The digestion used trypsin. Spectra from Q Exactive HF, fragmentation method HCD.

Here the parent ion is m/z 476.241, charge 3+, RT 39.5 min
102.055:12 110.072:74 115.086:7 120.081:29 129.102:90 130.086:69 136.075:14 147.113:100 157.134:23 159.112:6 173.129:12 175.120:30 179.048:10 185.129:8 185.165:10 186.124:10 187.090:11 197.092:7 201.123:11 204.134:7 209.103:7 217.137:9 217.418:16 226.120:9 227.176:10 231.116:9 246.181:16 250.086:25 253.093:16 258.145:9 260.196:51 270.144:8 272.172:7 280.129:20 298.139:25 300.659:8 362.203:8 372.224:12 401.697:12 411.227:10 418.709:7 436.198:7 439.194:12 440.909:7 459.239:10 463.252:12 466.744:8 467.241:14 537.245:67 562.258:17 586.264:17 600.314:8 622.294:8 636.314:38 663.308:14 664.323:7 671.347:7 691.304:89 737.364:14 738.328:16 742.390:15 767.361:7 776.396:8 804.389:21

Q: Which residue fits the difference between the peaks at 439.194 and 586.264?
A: The gap is 147.070, which matches phenylalanine (F), residue mass 147.068.

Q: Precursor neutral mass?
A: A neutral mass of 1425.701 Da follows from (m/z − 1.00728) × 3.

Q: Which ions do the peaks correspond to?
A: 147.113 [y_1]; 204.134 [y_2]; 362.203 [y_4]; 463.252 [y_5]; 600.314 [y_6]; 300.659 [y_6++]; 671.347 [y_7]; 742.390 [y_8]; 253.093 [b_2]; 439.194 [b_4]; 586.264 [b_5]; 129.102 [y_1-H2O]; 130.086 [y_1-NH3]; 186.124 [y_2-H2O]; 258.145 [y_3-NH3]; 110.072 [immonium H]; 120.081 [immonium F]

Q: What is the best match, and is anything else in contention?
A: HDSVFVAAHTSAGK
Probability: 99%
Runners-up: nothing close

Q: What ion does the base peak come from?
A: m/z 147.113 is labelled y_1, which refers to the last residue (K), charge 1+.

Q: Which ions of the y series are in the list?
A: y1, y2, y4, y5, y6, y7 and y8.

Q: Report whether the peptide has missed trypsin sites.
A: Zero missed sites.

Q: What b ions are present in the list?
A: b2, b4 and b5.